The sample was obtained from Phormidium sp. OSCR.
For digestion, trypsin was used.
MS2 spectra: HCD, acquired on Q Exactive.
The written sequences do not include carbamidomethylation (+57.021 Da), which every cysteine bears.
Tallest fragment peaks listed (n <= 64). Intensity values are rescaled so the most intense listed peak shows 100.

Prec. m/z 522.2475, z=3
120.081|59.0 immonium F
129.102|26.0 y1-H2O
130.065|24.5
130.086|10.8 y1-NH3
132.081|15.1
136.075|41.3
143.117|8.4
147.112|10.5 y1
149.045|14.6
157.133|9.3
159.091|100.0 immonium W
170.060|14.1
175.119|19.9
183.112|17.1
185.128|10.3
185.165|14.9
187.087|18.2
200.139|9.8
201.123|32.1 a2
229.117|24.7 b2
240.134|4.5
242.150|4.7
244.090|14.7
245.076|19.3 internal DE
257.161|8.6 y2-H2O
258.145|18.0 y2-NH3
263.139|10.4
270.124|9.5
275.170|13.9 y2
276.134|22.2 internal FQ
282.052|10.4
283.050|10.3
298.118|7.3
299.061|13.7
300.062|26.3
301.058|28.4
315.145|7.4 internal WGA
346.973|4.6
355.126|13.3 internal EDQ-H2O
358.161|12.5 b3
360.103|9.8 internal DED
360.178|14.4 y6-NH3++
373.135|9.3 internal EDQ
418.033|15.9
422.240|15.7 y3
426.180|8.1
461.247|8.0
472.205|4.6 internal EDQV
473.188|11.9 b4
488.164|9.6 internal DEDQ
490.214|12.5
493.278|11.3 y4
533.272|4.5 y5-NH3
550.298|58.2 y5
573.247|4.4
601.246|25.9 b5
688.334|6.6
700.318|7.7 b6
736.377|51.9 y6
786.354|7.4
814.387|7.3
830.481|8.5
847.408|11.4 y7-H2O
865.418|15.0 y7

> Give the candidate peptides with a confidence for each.
LDEDQVEWGAFQK (prob. 99%)

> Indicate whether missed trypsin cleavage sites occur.
Zero.

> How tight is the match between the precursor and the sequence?
Calculated m/z: 522.2475; error: +0.1 ppm.